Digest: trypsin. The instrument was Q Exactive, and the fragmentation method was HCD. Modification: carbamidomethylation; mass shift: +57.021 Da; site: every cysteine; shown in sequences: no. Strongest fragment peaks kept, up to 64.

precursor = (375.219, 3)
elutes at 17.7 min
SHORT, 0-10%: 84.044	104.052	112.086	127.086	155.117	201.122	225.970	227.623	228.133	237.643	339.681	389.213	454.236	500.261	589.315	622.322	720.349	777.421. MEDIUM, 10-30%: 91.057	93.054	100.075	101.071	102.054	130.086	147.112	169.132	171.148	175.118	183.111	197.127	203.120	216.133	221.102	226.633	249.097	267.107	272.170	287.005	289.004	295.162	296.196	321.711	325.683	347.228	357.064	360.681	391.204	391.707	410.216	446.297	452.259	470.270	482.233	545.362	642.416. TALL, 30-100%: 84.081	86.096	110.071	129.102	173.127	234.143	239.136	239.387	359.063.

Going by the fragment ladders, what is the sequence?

In neutral form, the 3+ precursor at m/z 375.219 has a mass of 1122.635 Da.

y ladder as read from the C-terminus, with water plus a proton (19.018) as the base:
y1 147.112: +128.094 = K
y2 234.143: +87.031 = S
y3 347.228: +113.085 = L/I
y4 446.297: +99.069 = V
y5 545.362: +99.065 = V
y6 642.416: +97.054 = P
The last y ion falls 481.23 short of MH+, which corresponds to a gap, not read here

b series, N-terminal end first, starting from the mass of a proton (1.007):
b2 216.133: +215.126 = a gap that could be K + S
b4 482.233: +266.100 = a gap that could be E + H
b(n) 777.421: +295.188 = a gap, not read here
Gap from the last b ion to MH+ - H2O: 328.21 = a gap, not read here

These steps get as far as (215.126 Da)(266.100 Da)PVVLSK, leaving the gaps open. Each L may be isoleucine.

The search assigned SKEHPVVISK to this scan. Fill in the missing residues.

215.126 Da is SK, whose residues add up to 215.127.
266.100 Da is EH, whose residues add up to 266.102.
Calculated mass 1122.640 Da; observed 1122.635 Da.

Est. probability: 99%
Peak assignments: [(147.112, "y1"), (234.143, "y2"), (347.228, "y3"), (446.297, "y4"), (545.362, "y5"), (642.416, "y6"), (321.711, "y6²⁺"), (216.133, "b2"), (482.233, "b4"), (339.681, "b6²⁺"), (777.421, "b7"), (389.213, "b7²⁺"), (129.102, "y1-H2O"), (130.086, "y1-NH3"), (454.236, "a4"), (296.196, "int(PVV)"), (84.044, "Imm-E-H2O"), (84.081, "Imm-K-NH3"), (86.096, "Imm-L/I"), (102.054, "Imm-E"), (110.071, "Imm-H")]